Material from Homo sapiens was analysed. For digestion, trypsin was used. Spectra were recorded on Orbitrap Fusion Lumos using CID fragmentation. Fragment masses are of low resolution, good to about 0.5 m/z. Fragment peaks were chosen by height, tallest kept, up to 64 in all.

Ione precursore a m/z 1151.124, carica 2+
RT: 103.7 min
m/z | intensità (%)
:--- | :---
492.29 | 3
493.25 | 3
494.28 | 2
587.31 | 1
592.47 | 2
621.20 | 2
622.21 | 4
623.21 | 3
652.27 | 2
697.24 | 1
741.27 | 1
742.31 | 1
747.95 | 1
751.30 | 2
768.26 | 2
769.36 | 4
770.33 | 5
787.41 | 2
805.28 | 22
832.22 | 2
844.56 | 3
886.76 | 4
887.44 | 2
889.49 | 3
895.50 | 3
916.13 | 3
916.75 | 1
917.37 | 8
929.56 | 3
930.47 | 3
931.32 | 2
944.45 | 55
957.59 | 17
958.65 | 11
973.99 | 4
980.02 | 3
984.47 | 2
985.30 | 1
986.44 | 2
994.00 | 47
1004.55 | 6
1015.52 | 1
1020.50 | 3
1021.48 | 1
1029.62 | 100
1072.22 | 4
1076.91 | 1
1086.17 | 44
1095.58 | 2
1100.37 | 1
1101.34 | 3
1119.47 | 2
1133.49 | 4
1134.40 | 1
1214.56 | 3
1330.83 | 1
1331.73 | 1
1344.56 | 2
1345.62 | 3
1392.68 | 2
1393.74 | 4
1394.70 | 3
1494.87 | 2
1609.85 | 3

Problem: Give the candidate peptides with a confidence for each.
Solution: (tmt)-K(tmt)EAGIPEFYDYDVALI
Assignment confidence: secure

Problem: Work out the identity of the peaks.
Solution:
  944.45 b12++
  994.00 b13++
  805.28 b10++
  957.59 b5+
  958.65 b5+ isotope
  770.33 b3-NH3+
  769.36 b3-H2O+
  929.56 a5+
  844.56 b4+
  1344.56 y11+

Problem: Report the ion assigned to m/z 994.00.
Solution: The m/z 994.00 peak is b13++, meaning the first 13 residues (KEAGIPEFYDYDV), charge 2+.

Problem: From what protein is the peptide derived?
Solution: Complement factor B (CFB, P00751), residues 565 to 580.

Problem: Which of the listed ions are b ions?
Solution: b4, b5, b10, b12 and b13.